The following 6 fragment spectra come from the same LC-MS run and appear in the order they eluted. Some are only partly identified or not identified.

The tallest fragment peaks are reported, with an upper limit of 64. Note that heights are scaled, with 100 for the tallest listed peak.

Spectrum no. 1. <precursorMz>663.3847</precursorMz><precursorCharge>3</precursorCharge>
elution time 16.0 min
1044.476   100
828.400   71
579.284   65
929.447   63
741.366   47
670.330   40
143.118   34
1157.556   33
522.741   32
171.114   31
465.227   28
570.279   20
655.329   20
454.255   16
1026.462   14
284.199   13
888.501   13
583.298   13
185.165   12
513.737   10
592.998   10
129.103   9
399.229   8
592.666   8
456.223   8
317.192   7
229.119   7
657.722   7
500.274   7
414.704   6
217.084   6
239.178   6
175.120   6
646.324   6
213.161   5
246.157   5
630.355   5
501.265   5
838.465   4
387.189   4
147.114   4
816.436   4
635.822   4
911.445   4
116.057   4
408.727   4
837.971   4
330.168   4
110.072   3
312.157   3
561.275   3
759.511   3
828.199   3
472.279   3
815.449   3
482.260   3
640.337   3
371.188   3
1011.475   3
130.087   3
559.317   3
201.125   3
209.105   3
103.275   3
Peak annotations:
y1 +K 147.114
y7 759.511
y15^2 837.971
y16^2 +T 888.501
y16^3 592.666
b2 +VI 213.161
b7 816.436
b7^2 408.727
b9^2 +AN 501.265
y1-H2O 129.103
y1-NH3 130.087
a2 185.165
prec-NH3^3 657.722
imm H 110.072
y16^3 isotope 592.998
y15^2 isotope 838.465
Assignment: VITHDIHANVESVKKAVK, 0.90
Another precursor seems to contribute: GLLDTSASEHAAR (2+), giving b2 171.114, y1 175.120, y2 246.157, b3 284.199, b4 399.229, y4 454.255, b5 500.274, y5 583.298, y6 670.330, y7 741.366, y8 828.400, y9 929.447, b10 1011.475, y10 1044.476, y11 1157.556

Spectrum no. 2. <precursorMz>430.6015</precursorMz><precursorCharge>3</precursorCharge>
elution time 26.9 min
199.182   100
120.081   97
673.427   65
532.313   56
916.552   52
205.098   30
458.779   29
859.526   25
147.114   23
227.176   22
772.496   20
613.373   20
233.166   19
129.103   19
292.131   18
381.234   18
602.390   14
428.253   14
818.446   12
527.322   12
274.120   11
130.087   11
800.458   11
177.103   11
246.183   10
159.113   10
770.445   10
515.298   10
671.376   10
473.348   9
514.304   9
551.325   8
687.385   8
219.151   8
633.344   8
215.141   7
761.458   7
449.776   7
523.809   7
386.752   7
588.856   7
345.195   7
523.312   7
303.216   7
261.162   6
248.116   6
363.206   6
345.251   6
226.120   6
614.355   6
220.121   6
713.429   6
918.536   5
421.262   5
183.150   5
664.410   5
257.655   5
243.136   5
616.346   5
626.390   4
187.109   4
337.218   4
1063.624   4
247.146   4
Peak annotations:
y1 +K 147.114
y2 +V 246.183
y3 +V 345.251
y4 +K 473.348
y5 +E 602.390
y6 +A 673.427
y6^2 337.218
y7 +V 772.496
y7^2 386.752
y8 +S 859.526
y9 +G 916.552
y9^2 458.779
y10 +F 1063.624
y10^2 532.313
y11^2 +I 588.856
b2 +II 227.176
y1-H2O 129.103
y1-NH3 130.087
y8-H2O^2 421.262
y9-H2O^2 449.776
y10-H2O^2 523.312
a2 199.182
internal-SV-CO 159.113
internal-FG-CO 177.103
internal-SV 187.109
internal-FG 205.098
internal-IF-CO 233.166
internal-IF 261.162
internal-FGS-H2O 274.120
internal-FGS 292.131
internal-VAEK 428.253
imm F 120.081
y10-H2O^2 isotope 523.809
Assignment: IIFGSVAEKVVK, 0.99

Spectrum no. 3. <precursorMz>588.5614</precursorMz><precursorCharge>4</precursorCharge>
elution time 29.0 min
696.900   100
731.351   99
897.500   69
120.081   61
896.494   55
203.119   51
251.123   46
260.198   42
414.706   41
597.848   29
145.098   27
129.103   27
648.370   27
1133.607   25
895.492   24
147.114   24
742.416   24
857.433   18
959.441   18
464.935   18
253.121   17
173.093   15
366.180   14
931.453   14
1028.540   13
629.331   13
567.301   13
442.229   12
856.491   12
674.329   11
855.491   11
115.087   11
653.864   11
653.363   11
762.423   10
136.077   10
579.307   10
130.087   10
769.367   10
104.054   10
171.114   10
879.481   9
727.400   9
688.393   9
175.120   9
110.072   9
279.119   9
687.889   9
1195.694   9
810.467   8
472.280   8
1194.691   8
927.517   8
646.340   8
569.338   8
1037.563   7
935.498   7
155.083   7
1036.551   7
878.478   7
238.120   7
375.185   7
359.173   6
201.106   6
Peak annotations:
y1 +K 147.114
y2 +L 260.198
y4 +PD 472.280
y7 +VRE 856.491
y10^2 +PLA 569.338
y11 +G 1194.691
y11^2 597.848
y12^2 +T 648.370
y13^2 +P 696.900
y13^3 464.935
y14^2 +M 762.423
b3 +SDR 359.173
b6 +PAF 674.329
b7 +G 731.351
b7^2 366.180
b8^2 +P 414.706
b9 +M 959.441
y1-H2O 129.103
y1-NH3 130.087
y13-H2O^2 687.889
y13-NH3^2 688.393
a9 931.453
internal-GP 155.083
internal-AV 171.114
imm M 104.054
imm F 120.081
y11 isotope 1195.694
Assignment: SDRPAFGPMPTGPLAVREPDLK, 0.99

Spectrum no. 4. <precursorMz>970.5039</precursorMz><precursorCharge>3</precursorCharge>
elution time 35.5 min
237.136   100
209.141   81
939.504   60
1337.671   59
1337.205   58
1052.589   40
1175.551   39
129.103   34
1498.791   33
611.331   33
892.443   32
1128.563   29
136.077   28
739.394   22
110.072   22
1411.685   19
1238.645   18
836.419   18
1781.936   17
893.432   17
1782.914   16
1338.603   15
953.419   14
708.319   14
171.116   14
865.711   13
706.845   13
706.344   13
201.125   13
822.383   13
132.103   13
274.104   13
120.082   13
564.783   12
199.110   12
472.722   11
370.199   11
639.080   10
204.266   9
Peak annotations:
y6 611.331
y7 +Q 739.394
y7^2 370.199
y9 +SL 939.504
y10 +L 1052.589
y13 +PYW 1498.791
b2 +HV 237.136
b9^2 472.722
b11 +LA 1128.563
b11^2 564.783
b14 +PAD 1411.685
b14^2 706.344
a2 209.141
internal-LS 201.125
imm H 110.072
imm F 120.082
imm Y 136.077
b14^2 isotope 706.845
Assignment: HVPGGPDHFLAPADPYWLSLQGPQGPR, 0.90

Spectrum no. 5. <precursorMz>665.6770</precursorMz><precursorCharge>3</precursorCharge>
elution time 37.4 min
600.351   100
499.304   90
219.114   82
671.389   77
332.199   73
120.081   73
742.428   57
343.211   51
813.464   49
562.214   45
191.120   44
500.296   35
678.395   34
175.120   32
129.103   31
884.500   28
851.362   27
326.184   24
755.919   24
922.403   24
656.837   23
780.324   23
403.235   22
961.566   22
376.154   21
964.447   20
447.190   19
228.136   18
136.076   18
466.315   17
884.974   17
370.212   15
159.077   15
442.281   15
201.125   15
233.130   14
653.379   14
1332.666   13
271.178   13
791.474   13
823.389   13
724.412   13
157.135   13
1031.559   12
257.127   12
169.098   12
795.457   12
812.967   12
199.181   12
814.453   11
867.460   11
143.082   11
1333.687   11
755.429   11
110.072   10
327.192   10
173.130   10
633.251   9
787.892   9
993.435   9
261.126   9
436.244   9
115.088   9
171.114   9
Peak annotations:
y1 +R 175.120
y3 +PA 343.211
y4 +V 442.281
y5 +G 499.304
y6 +T 600.351
y7 +A 671.389
y8 +A 742.428
y9 +A 813.464
y10 +A 884.500
y11 +F 1031.559
y14 +DAD 1332.666
b2 +AF 219.114
b3 +I 332.199
b4 +A 403.235
b5 +P 500.296
b9 964.447
y3-NH3 326.184
y7-H2O 653.379
y7-H2O^2 327.192
y8-H2O 724.412
y9-H2O 795.457
y16-H2O^2 787.892
a2 191.120
internal-AA-CO 115.088
internal-AA 143.082
internal-TG 159.077
internal-AP 169.098
internal-PY-CO 233.130
internal-PY 261.126
internal-PYD 376.154
internal-APYD 447.190
imm F 120.081
imm Y 136.076
Assignment: AFIAPYDADFAAAATGVPAR, 0.99

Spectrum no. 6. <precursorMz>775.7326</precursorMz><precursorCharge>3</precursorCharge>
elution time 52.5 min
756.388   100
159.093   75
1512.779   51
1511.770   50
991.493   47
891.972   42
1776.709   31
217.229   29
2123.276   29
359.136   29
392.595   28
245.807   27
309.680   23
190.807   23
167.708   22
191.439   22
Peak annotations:
y10 991.493
y14 1511.770
y14^2 756.388
y17^2 +GTI 891.972
b3 +GDW 359.136
imm W 159.093
y14 isotope 1512.779
Assignment: GDWIAGTIPYFIAADKGGMVSR, 0.60

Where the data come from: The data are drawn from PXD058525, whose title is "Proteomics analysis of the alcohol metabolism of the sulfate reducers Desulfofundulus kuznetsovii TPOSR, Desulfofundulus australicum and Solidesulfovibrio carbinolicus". Recorded for this sample: material: cells; genotype: wild type; treatment: electron donor: methanol; dose: 20 mM; medium: sulfate basal medium with cobalt and vitamin B12; time: mid-exponential phase. Enzyme: trypsin. Note that the data were acquired on Orbitrap Exploris 480 with HCD fragmentation.